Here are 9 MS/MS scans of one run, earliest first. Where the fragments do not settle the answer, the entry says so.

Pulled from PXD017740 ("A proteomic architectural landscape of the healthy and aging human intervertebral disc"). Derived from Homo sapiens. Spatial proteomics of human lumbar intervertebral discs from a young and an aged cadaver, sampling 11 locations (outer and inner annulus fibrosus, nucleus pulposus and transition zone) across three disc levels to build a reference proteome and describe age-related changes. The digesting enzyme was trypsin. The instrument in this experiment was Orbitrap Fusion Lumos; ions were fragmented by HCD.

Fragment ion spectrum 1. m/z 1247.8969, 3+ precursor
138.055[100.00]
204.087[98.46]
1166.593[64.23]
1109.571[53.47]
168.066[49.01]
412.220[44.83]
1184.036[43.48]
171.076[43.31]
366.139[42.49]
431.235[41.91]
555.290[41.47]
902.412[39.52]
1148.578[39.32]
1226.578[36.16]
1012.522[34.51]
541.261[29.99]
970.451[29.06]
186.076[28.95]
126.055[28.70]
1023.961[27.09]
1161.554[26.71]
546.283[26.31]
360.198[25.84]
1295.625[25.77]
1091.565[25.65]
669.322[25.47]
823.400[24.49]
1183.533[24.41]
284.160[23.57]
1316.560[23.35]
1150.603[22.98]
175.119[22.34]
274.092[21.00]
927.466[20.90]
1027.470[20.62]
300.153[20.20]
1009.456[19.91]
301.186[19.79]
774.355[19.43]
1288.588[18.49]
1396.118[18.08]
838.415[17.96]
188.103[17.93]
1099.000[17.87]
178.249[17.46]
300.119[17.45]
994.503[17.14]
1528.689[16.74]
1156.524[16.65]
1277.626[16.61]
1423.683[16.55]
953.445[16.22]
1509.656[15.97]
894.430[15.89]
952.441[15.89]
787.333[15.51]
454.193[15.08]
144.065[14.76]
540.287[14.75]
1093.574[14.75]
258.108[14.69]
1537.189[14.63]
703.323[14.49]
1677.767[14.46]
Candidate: AGEP(ox)GLQGPAGP(ox)P(ox)GEKGEP(ox)GDDGPSGAEGPP(ox)GP(ox)QGLAGQR
Assignment confidence: 30%
Lower-ranked matches: anything else (confidence 70%)
Fragment matches: 1166.59 -> y12; 1109.57 -> y11; 412.22 -> internal P(ox)GLQ; 431.24 -> y4; 555.29 -> y11 2+; 1012.52 -> y10; 541.26 -> b6; 1023.96 -> y22-H2O 2+; 360.20 -> y3; 1295.63 -> y13; 669.32 -> b7; 823.40 -> b9; 284.16 -> internal P(ox)GL; 175.12 -> y1; 1396.12 -> y29 2+; 300.12 -> internal GEP(ox); 1528.69 -> y33-NH3 2+; 1277.63 -> y13-H2O; 1423.68 -> y15; 894.43 -> b10; 258.11 -> b3; 1537.19 -> y33 2+; 1677.77 -> b18

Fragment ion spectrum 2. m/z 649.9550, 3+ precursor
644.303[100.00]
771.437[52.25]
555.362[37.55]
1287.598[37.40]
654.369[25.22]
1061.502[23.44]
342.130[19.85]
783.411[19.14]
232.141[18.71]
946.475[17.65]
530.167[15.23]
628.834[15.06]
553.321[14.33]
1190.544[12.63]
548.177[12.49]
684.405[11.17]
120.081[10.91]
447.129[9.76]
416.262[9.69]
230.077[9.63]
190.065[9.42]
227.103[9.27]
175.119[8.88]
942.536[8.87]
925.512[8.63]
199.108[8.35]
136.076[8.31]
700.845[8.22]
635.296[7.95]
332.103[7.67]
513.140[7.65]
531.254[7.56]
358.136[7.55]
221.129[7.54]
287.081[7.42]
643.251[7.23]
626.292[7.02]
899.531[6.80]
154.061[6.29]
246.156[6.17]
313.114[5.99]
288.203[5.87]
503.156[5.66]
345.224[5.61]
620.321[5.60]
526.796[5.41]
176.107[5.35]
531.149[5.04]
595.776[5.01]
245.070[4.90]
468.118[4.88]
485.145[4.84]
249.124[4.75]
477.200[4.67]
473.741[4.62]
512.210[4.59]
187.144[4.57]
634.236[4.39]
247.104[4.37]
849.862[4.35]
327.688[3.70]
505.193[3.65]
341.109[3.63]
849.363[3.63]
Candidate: (cam)-C(cam)NDTIPEDYETHQLR
Assignment confidence: 75%
Lower-ranked matches: anything else (confidence 25%)
Fragment matches: 644.30 -> y10 2+; 1287.60 -> y10; 654.37 -> y5; 1061.50 -> y8; 342.13 -> internal PED; 783.41 -> y6; 946.48 -> y7; 530.17 -> b4-H2O; 553.32 -> y4; 1190.54 -> y9; 548.18 -> b4; 447.13 -> b3; 416.26 -> y3; 230.08 -> internal ND; 190.07 -> a1; 227.10 -> internal PE; 175.12 -> y1; 199.11 -> internal PE-CO; 136.08 -> Imm-Y; 700.85 -> y11 2+; 635.30 -> y10-H2O 2+; 332.10 -> b2; 531.25 -> y8 2+; 643.25 -> b5-H2O; 288.20 -> y2; 531.15 -> b4-NH3; 595.78 -> y9 2+; 473.74 -> y7 2+; 634.24 -> internal PEDYE; 327.69 -> y5 2+; 505.19 -> internal PEDY

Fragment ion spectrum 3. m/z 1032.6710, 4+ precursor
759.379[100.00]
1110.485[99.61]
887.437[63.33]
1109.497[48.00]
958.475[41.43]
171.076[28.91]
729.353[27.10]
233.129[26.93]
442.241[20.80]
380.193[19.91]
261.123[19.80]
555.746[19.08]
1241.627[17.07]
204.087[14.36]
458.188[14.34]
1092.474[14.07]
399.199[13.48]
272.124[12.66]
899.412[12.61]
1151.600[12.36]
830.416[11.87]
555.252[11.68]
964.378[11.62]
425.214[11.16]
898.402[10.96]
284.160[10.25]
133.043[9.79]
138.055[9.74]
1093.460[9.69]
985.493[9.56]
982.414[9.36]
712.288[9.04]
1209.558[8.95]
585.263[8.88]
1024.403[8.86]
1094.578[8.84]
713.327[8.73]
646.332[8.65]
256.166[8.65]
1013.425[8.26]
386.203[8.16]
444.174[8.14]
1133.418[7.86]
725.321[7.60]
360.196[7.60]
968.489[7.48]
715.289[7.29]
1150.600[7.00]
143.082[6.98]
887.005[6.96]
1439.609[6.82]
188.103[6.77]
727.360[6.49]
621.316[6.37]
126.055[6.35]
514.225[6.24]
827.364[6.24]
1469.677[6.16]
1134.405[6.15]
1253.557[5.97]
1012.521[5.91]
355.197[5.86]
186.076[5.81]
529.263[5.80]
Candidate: IGDTC(cam)DNNQDIDEDGHQNNLDNC(cam)PYVPN(deam)ANQADHDK isolated at M+1
Assignment confidence: 75%
Lower-ranked matches: anything else (confidence 25%)
Fragment matches: 1110.49 -> y10; 555.75 -> y10 2+; 1092.47 -> y10-H2O; 399.20 -> y3; 899.41 -> y8 isotope; 964.38 -> b17 2+; 898.40 -> y8; 133.04 -> Imm-C(cam); 1093.46 -> y10-NH3; 1209.56 -> y11; 585.26 -> y5; 713.33 -> y6; 1013.43 -> y9; 1133.42 -> b10; 514.23 -> y4; 827.36 -> y7; 1469.68 -> y13

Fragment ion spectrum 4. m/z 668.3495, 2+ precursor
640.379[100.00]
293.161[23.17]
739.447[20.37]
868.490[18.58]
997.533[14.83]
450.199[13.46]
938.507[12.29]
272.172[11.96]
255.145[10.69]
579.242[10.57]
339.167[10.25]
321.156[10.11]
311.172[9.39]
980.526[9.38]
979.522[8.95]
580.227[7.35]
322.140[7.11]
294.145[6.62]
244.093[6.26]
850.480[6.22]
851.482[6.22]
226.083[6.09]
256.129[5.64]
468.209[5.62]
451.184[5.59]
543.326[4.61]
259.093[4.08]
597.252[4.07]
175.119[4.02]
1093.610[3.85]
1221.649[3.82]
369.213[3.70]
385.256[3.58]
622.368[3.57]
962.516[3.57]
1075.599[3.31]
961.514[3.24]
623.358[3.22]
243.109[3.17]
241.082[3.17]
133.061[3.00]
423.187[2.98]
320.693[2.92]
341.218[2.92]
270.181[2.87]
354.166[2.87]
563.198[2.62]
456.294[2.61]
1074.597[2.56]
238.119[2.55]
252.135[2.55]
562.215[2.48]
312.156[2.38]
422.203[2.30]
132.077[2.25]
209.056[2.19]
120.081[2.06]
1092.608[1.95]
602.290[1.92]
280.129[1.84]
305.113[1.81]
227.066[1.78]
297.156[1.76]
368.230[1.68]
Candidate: no reliable match

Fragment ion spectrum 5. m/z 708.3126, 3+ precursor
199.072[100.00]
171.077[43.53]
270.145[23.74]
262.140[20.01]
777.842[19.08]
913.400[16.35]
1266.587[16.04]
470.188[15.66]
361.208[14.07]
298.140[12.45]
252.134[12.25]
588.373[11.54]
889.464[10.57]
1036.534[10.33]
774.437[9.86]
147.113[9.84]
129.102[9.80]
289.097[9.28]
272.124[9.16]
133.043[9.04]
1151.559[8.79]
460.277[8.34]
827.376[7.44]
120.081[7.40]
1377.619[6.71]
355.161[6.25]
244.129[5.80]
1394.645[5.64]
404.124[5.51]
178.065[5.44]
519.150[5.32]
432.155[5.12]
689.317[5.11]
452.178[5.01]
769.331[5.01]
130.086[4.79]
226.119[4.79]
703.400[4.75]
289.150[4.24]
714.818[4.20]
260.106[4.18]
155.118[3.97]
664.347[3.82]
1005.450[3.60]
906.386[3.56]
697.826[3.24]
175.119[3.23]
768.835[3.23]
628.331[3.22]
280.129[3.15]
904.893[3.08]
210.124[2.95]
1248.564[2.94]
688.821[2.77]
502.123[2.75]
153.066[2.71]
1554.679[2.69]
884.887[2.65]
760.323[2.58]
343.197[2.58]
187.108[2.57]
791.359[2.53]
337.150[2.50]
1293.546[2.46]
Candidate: (+26)-DGVGDVC(cam)QDDFDADKVVDK
Assignment confidence: 85%
Lower-ranked matches: anything else (confidence 15%)
Modified residues: an acetaldehyde adduct on the N-terminus and carbamidomethylation on C7 | Explained intensity: 87%
Fragment matches: 199.07 -> b2; 171.08 -> a2; 270.15 -> a3; 262.14 -> y2; 777.84 -> y13 2+; 913.40 -> y16 2+; 1266.59 -> y11; 470.19 -> b5; 361.21 -> y3; 298.14 -> b3; 588.37 -> y5; 889.46 -> y8; 1036.53 -> y9; 774.44 -> y7; 147.11 -> y1; 129.10 -> y1-H2O; 289.10 -> internal C(cam)Q; 272.12 -> internal VGD; 133.04 -> Imm-C(cam); 1151.56 -> y10; 460.28 -> y4; 827.38 -> y14 2+; 120.08 -> Imm-F; 1377.62 -> y12-NH3; 355.16 -> b4; 244.13 -> y2-H2O; 1394.65 -> y12; 404.12 -> internal C(cam)QD; 519.15 -> internal C(cam)QDD; 432.16 -> internal GDVC(cam); 689.32 -> y12-NH3 2+; 452.18 -> b5-H2O; 769.33 -> y13-NH3 2+; 130.09 -> y1-NH3; 703.40 -> y6; 260.11 -> internal VC(cam); 697.83 -> y12 2+; 768.84 -> y13-H2O 2+; 280.13 -> b3-H2O; 904.89 -> y16-NH3 2+; 688.82 -> y12-H2O 2+; 1554.68 -> y13; 884.89 -> y15 2+; 343.20 -> y3-H2O; 337.15 -> b4-H2O

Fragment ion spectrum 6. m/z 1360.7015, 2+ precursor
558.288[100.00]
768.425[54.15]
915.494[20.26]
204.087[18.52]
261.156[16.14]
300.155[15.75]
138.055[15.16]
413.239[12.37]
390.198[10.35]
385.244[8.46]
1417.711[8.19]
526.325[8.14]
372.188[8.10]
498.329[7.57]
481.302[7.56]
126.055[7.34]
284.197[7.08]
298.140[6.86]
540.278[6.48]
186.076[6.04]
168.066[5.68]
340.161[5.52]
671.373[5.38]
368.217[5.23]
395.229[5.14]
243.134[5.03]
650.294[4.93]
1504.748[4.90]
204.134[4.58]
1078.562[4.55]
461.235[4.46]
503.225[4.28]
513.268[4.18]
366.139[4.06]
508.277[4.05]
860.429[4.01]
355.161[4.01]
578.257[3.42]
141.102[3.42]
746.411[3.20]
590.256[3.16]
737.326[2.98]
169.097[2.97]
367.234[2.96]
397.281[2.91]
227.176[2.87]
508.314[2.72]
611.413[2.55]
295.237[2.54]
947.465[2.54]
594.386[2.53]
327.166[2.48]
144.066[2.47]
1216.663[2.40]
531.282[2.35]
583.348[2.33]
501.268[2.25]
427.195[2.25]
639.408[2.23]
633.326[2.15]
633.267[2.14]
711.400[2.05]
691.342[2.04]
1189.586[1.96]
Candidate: LEGLLLGYGSNVSPNQYFPLPAEGK(cam)
Assignment confidence: 60%
Lower-ranked matches: LEGLLLGYGSNVSPNQYFPLPAE(cam)GK (confidence 15%); anything else (confidence 25%)
Fragment matches (first sequence): 558.29 -> y5; 768.43 -> y7; 915.49 -> y8; 261.16 -> y2; 300.16 -> b3; 413.24 -> b4; 390.20 -> y3; 385.24 -> a4; 1417.71 -> y12; 526.33 -> b5; 372.19 -> y3-H2O; 498.33 -> a5; 284.20 -> internal GLL; 298.14 -> internal PAE; 540.28 -> y5-H2O; 340.16 -> internal PNQ; 671.37 -> y6; 395.23 -> b4-H2O; 243.13 -> b2; 650.29 -> internal PNQYF; 1504.75 -> y13; 204.13 -> y1; 1078.56 -> y9; 461.24 -> y4; 503.23 -> internal PNQY; 508.28 -> internal PLPAE; 355.16 -> internal PAEG; 141.10 -> internal PA-CO; 169.10 -> internal PA; 397.28 -> internal GLLL; 227.18 -> internal LL; 508.31 -> b5-H2O; 611.41 -> a6; 1216.66 -> b12; 427.20 -> internal SPNQ; 639.41 -> b6; 1189.59 -> y10-NH3

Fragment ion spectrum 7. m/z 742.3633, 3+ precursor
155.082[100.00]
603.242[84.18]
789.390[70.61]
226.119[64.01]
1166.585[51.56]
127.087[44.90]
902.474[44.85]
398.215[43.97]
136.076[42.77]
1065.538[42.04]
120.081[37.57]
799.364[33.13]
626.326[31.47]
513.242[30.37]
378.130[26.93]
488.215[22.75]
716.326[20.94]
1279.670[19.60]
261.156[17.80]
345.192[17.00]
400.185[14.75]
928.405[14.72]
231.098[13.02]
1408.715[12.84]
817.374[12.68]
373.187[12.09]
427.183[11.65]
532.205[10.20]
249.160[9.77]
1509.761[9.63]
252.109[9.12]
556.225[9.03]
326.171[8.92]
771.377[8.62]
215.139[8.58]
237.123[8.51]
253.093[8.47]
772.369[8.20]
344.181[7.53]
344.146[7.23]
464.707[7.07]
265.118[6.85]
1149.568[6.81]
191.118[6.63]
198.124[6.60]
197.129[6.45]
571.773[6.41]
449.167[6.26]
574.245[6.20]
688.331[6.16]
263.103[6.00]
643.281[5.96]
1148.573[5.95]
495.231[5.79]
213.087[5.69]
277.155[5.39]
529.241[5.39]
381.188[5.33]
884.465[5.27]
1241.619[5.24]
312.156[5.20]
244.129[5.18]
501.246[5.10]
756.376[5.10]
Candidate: (+26)-AGAFDDLTELTYLYLDHNK
Assignment confidence: 90%
Lower-ranked matches: -
Modified residues: an acetaldehyde adduct on the N-terminus | Explained intensity: 92%
Fragment matches: 155.08 -> b2; 603.24 -> b6; 789.39 -> y6; 226.12 -> b3; 1166.59 -> y9; 127.09 -> a2; 902.47 -> y7; 398.22 -> y3; 136.08 -> Imm-Y; 1065.54 -> y8; 120.08 -> Imm-F; 799.36 -> b8-H2O; 626.33 -> y5; 513.24 -> y4; 378.13 -> internal FDD; 488.22 -> b5; 716.33 -> b7; 1279.67 -> y10; 261.16 -> y2; 345.19 -> a4; 928.41 -> b9-H2O; 231.10 -> internal TE; 1408.72 -> y11; 817.37 -> b8; 373.19 -> b4; 249.16 -> internal YL-CO; 1509.76 -> y12; 252.11 -> internal HN; 326.17 -> internal LTE-H2O; 771.38 -> y6-H2O; 215.14 -> internal LT; 237.12 -> internal TY-CO; 253.09 -> internal DH; 772.37 -> y6-NH3; 344.18 -> internal LTE; 344.15 -> internal DDL; 265.12 -> internal TY; 1149.57 -> y9-NH3; 198.12 -> a3; 197.13 -> internal LT-H2O; 449.17 -> internal AFDD; 688.33 -> a7; 263.10 -> internal FD; 1148.57 -> y9-H2O; 495.23 -> y4-H2O; 213.09 -> internal TE-H2O; 277.16 -> internal YL; 529.24 -> internal YLDH; 381.19 -> y3-NH3; 884.47 -> y7-H2O; 244.13 -> y2-NH3

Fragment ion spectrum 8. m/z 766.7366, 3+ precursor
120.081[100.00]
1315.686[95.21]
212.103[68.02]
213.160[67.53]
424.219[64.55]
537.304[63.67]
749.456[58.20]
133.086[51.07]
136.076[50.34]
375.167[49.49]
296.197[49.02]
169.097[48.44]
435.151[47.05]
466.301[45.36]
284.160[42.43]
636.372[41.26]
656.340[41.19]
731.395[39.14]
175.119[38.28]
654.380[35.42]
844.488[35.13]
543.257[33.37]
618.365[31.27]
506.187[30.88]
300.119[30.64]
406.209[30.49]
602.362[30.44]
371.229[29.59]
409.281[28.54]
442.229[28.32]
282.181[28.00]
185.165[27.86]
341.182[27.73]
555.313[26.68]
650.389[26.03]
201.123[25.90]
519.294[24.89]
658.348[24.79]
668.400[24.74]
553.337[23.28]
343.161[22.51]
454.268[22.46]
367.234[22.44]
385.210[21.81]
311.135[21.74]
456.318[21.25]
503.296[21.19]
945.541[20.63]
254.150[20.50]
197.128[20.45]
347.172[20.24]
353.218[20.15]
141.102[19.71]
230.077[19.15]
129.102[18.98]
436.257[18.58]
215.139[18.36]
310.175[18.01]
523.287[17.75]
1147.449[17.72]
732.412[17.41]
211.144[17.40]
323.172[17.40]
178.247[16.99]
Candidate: no confident match

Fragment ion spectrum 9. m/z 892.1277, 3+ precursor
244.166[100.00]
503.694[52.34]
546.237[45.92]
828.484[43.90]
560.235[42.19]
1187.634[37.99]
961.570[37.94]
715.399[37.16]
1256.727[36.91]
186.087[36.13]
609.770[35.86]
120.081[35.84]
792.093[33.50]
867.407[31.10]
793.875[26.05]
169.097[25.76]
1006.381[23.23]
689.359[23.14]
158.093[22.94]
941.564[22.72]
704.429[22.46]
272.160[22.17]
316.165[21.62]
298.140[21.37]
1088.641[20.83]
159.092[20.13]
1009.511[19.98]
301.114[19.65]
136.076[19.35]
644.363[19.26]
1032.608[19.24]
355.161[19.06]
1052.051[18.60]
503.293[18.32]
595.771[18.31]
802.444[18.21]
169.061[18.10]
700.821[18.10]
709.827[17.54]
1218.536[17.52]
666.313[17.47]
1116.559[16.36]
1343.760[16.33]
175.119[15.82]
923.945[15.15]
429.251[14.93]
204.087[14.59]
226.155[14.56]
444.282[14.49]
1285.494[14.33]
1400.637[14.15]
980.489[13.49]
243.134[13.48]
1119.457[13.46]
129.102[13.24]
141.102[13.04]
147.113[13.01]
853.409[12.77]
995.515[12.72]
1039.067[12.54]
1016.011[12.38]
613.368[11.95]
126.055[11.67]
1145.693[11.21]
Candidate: NADPAELEQIVLSPAFILAAESLPK + a calcium ion in place of two protons (+37.947 Da) (site open)
Assignment confidence: 90%
Lower-ranked matches: -
Fragment matches: 244.17 -> y2; 828.48 -> y8; 1187.63 -> y22 2+; 715.40 -> y7; 1256.73 -> y12; 186.09 -> b2; 120.08 -> Imm-F; 792.09 -> y22 3+; 1006.38 -> b9; 158.09 -> a2; 941.56 -> y9; 316.17 -> internal PAF; 298.14 -> internal PAE; 1088.64 -> y10; 301.11 -> b3; 644.36 -> y6; 355.16 -> internal ADPA; 169.06 -> b2-NH3; 1218.54 -> b11; 1343.76 -> y13; 429.25 -> internal PAFI; 226.16 -> y2-H2O; 444.28 -> y4; 1400.64 -> b13-H2O; 1119.46 -> b10; 129.10 -> y1-H2O; 147.11 -> y1; 1039.07 -> y19 2+; 613.37 -> internal PAFILA